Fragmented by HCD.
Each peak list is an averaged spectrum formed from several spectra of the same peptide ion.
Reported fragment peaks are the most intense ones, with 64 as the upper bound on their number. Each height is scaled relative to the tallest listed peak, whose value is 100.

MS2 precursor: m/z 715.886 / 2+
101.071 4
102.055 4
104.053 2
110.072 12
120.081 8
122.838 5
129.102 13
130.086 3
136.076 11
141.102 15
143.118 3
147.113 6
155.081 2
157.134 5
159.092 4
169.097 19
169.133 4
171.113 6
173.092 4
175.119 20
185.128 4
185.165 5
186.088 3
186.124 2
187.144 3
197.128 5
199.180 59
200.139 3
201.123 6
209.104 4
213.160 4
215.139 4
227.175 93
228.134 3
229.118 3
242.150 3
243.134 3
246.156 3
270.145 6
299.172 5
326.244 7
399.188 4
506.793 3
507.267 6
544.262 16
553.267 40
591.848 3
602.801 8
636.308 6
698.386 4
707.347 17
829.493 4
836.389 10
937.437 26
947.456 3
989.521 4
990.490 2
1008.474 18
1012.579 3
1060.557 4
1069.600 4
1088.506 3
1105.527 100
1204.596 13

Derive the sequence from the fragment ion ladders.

The neutral mass calculated from the precursor m/z 715.886 and charge 2+ is 1429.757 Da.

y ions in order from the C-terminus, measured from water plus a proton (19.018):
y1 175.119: +156.101 = R
y2 246.156: +71.037 = A
y4 507.267: +261.111 = maybe F + N; order not shown
y5 636.308: +129.041 = E
y6 707.347: +71.039 = A
y7 836.389: +129.042 = E
y8 937.437: +101.048 = T
y9 1008.474: +71.037 = A
y10 1105.527: +97.053 = P
y11 1204.596: +99.069 = V
Interval from the last y ion to the full peptide (MH+): 226.17 = possibly L/I + L/I

b series, N-terminal residue first, counted from a proton (1.007):
b2 227.175: +226.168 = possibly L/I + L/I
b3 326.244: +99.069 = V

That gives [gap 226.168]VPATEAE[gap 261.111]AR; these steps do not settle the rest.

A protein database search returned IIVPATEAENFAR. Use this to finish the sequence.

226.168 Da is II, whose residues add up to 226.168.
261.111 Da is NF, whose residues add up to 261.111.
Its calculated mass is 1429.757 Da, and the precursor gives 1429.757.

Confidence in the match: 0.99
Fragment assignments:
imm E: 102.06
imm F: 120.08
internal-PA-CO: 141.10
internal-AT-H2O: 155.08
internal-PA: 169.10
internal-VP-CO: 169.13
internal-AT: 173.09
y1: 175.12
internal-IV-CO: 185.17
internal-VP: 197.13
a2: 199.18
internal-IV: 213.16
b2: 227.18
y2: 246.16
internal-PAT: 270.15
b3: 326.24
internal-PATE: 399.19
y4: 507.27
y10-H2O(2+): 544.26
y10(2+): 553.27
y11(2+): 602.80
y5: 636.31
y6: 707.35
y7: 836.39
y8: 937.44
y9: 1008.47
y10-NH3: 1088.51
y10: 1105.53
y11: 1204.60